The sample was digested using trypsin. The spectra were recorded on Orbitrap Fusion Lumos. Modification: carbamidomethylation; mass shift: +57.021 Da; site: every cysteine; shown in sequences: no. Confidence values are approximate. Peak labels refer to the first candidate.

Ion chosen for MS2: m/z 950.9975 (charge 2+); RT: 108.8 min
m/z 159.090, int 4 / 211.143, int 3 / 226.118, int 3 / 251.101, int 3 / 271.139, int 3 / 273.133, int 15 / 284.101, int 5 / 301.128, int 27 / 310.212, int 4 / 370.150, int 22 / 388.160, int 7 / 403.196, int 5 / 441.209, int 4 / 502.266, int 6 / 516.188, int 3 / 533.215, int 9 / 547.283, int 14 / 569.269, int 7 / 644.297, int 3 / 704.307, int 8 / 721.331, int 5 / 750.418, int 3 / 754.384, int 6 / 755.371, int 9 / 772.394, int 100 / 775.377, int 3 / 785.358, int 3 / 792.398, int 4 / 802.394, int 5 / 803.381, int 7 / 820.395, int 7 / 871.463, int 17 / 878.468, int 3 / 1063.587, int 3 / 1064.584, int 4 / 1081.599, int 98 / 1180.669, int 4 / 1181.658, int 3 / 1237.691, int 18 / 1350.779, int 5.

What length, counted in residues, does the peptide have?
It has 17 residues.

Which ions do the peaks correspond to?
y5 = 547.283, y7 = 772.394, y8 = 871.463, y10 = 1081.599, y11 = 1180.669, y12 = 1237.691, y13 = 1350.779, b2 = 301.128, b3 = 388.160, b6 = 721.331, b7 = 820.395, y7-H2O = 754.384, y7-NH3 = 755.371, y10-H2O = 1063.587, y10-NH3 = 1064.584, b2-NH3 = 284.101, b3-H2O = 370.150, b4-H2O = 533.215, b6-NH3 = 704.307, b7-H2O = 802.394, a2 = 273.133, a7 = 792.398, PI internal = 211.143, PQ internal = 226.118, SY internal = 251.101, VPI internal = 310.212, PQSQ internal = 441.209, PQSQQ internal = 569.269, immonium W = 159.090

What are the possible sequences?
1. NWSYLGVPIVPQSQQGK (confidence 99%)

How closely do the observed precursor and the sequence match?
Theoretical m/z = 950.9994, thus error = -2.0 ppm.

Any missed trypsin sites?
It has none.

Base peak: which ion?
The peak at m/z 772.394 is assigned to y7, which represents the last 7 residues (PQSQQGK), charge 1+.

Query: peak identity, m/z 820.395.
It is b7 at m/z 820.395: the first 7 residues (NWSYLGV), charge 1+.